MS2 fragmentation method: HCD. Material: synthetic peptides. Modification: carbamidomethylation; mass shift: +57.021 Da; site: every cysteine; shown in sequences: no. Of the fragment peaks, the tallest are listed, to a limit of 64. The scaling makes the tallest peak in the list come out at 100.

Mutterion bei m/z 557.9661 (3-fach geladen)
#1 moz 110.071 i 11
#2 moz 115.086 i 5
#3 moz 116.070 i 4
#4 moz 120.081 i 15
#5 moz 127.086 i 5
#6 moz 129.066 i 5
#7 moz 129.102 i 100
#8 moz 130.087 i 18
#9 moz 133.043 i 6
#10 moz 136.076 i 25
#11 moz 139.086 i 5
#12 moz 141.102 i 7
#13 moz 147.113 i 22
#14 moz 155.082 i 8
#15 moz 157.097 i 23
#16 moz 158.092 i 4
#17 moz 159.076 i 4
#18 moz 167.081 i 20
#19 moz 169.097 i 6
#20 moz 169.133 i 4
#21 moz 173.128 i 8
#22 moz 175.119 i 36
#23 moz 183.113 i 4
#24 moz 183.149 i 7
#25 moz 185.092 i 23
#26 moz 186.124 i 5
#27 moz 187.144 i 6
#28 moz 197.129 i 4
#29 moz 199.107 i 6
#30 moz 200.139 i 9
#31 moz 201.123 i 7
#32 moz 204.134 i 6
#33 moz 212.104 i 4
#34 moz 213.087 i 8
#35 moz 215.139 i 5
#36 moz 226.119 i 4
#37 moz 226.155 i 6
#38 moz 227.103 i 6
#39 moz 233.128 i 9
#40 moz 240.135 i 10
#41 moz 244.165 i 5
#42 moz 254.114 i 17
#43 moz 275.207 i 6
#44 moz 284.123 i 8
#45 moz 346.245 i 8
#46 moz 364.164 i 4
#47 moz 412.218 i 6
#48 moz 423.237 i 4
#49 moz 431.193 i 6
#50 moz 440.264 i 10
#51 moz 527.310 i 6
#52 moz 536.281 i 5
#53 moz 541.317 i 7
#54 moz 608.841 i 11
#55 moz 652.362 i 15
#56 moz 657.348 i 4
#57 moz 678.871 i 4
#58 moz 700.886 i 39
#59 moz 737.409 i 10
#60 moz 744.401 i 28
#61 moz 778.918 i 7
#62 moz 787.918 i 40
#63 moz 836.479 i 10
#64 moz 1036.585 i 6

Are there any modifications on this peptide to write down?
No, none.

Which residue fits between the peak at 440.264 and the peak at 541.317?
Gap of 101.053 observed, consistent with residue mass 101.048 for threonine (T).

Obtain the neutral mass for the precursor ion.
Mass (neutral) 1670.876 Da, computed as (m/z − 1.00728) × 3.

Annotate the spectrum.
y1 175.119
y4 440.264
y5 541.317
y10(2+) 527.310
y11(2+) 608.841
y12(2+) 652.362
y13(2+) 700.886
y14(2+) 744.401
y15(2+) 787.918
b2 185.092
y1-NH3 158.092
y4-NH3 423.237
y7-NH3 737.409
y8-NH3 836.479
y10-NH3 1036.585
y15-H2O(2+) 778.918
b2-H2O 167.081
b3-H2O 254.114
a2 157.097
internal PA-CO 141.102
internal PA 169.097
internal TV-CO 173.128
internal TV-H2O 183.113
internal TP 199.107
internal TV 201.123
immonium Y 136.076

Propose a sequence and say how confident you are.
PSSPSYTVVGRTPPAR (almost certain)